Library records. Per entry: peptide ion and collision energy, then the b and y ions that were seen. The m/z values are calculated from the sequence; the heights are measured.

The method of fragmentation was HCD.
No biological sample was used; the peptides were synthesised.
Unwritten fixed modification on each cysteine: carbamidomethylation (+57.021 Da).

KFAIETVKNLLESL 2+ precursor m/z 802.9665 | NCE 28
peak 132.102 1400 (y1)
peak 219.134 3401 (y2)
peak 276.171 1899 (b2)
peak 347.208 2099 (b3)
peak 348.177 1800 (y3)
peak 460.292 3601 (b4)
peak 461.261 500 (y4)
peak 572.840 1700 (b10++)
peak 574.345 500 (y5)
peak 589.334 2600 (b5)
peak 629.382 3100 (b11++)
peak 629.866 1600 (y11++)
peak 688.388 500 (y6)
peak 690.382 1500 (b6)
peak 693.903 9999 (b12++)
peak 737.419 6098 (b13++)
peak 789.451 5200 (b7)
peak 816.483 2199 (y7)
peak 915.551 800 (y8)
peak 917.545 1200 (b8)
peak 1016.599 1999 (y9)
peak 1031.588 500 (b9)
peak 1144.672 1600 (b10)
peak 1145.641 3401 (y10)
peak 1257.757 2400 (b11)
peak 1258.725 2099 (y11)
peak 1329.762 1300 (y12)
peak 1386.799 500 (b12)
peak 1476.831 600 (y13)

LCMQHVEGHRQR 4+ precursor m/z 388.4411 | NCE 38
peak 175.119 4199 (y1)
peak 230.143 200 (y3++)
peak 274.122 900 (b2)
peak 298.672 700 (y4++)
peak 303.178 2400 (y2)
peak 327.183 5297 (y5++)
peak 340.181 2300 (y8+++)
peak 391.704 4399 (y6++)
peak 441.239 9501 (y7++)
peak 459.279 300 (y3)
peak 459.549 100 (b11+++)
peak 509.768 9999 (y8++)
peak 573.797 3899 (y9++)
peak 596.338 300 (y4)
peak 639.318 1700 (y10++)
peak 653.359 1300 (y5)
peak 782.402 1100 (y6)
peak 881.470 700 (y7)

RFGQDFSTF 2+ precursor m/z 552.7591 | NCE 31
peak 166.086 6401 (y1)
peak 267.134 3300 (y2)
peak 489.257 1400 (b4)
peak 604.284 9999 (b5)
peak 751.352 3899 (b6)
peak 838.384 3501 (b7)
peak 939.432 1800 (b8)

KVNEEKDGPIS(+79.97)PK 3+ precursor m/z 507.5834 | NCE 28
peak 147.113 1098 (y1)
peak 228.171 879 (b2)
peak 244.166 9999 (y2)
peak 311.154 1648 (y5++)
peak 339.665 440 (y6++)
peak 342.214 330 (b3)
peak 364.701 330 (b6++)
peak 411.164 1428 (y3)
peak 422.214 4173 (b7++)
peak 450.725 1208 (b8++)
peak 461.226 879 (y8++)
peak 471.256 2197 (b4)
peak 499.251 549 (b9++)
peak 524.248 440 (y4)
peak 525.747 1208 (y9++)
peak 555.793 549 (b10++)
peak 600.299 2417 (b5)
peak 621.301 1648 (y5)
peak 647.290 5163 (y11++)
peak 678.322 3626 (y6)
peak 687.819 659 (b12++)
peak 696.824 6480 (y12++)
peak 728.394 879 (b6)
peak 793.349 3516 (y7)
peak 921.444 330 (y8)

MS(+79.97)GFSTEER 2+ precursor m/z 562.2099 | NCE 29
peak 175.119 1600 (y1)
peak 299.046 1300 (b2)
peak 304.162 2199 (y2)
peak 384.680 400 (y6++)
peak 433.204 1200 (y3)
peak 534.252 2900 (y4)
peak 621.284 9999 (y5)
peak 768.352 3401 (y6)
peak 825.374 3999 (y7)
peak 992.372 1800 (y8)

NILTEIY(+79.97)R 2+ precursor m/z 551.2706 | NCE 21
peak 175.119 100 (y1)
peak 228.134 6000 (b2)
peak 341.218 2600 (b3)
peak 418.149 600 (y2)
peak 437.707 1000 (y6++)
peak 442.266 700 (b4)
peak 494.249 300 (y7++)
peak 531.233 1000 (y3)
peak 571.309 200 (b5)
peak 660.275 1300 (y4)
peak 684.393 200 (b6)
peak 761.323 6201 (y5)
peak 874.407 9999 (y6)

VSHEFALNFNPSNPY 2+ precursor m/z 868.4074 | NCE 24
peak 279.134 9999 (y2)
peak 393.177 600 (y3)
peak 453.209 100 (b4)
peak 577.262 1600 (y5)
peak 580.280 200 (b10++)
peak 600.278 200 (b5)
peak 671.315 400 (b6)
peak 672.323 200 (b12++)
peak 691.305 300 (y6)
peak 729.344 400 (b13++)
peak 777.870 200 (b14++)
peak 784.399 700 (b7)
peak 898.442 500 (b8)
peak 1045.510 800 (b9)
peak 1159.553 1999 (b10)
peak 1343.638 300 (b12)
peak 1412.648 100 (y12)
peak 1457.681 2400 (b13)

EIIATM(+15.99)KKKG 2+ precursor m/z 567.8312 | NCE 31
peak 204.134 3999 (y2)
peak 243.134 8300 (b2)
peak 332.229 1000 (y3)
peak 356.218 1899 (b3)
peak 390.226 1700 (y7++)
peak 427.255 700 (b4)
peak 446.768 9999 (y8++)
peak 460.324 1100 (y4)
peak 503.310 1899 (y9++)
peak 530.315 3200 (b9++)
peak 607.360 1200 (y5)
peak 708.407 3798 (y6)
peak 779.444 8798 (y7)
peak 892.528 6601 (y8)
peak 931.528 700 (b8)

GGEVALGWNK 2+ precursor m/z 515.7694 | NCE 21
peak 115.050 1400 (b2)
peak 147.113 500 (y1)
peak 244.093 4699 (b3)
peak 261.156 1400 (y2)
peak 343.161 3601 (b4)
peak 344.692 100 (y6++)
peak 394.227 500 (y7++)
peak 414.198 3501 (b5)
peak 447.235 1000 (y3)
peak 458.748 500 (y8++)
peak 504.257 8300 (y4)
peak 527.282 3601 (b6)
peak 584.304 600 (b7)
peak 617.341 6298 (y5)
peak 688.378 9999 (y6)
peak 770.383 600 (b8)
peak 787.446 3501 (y7)
peak 884.426 300 (b9)
peak 916.489 100 (y8)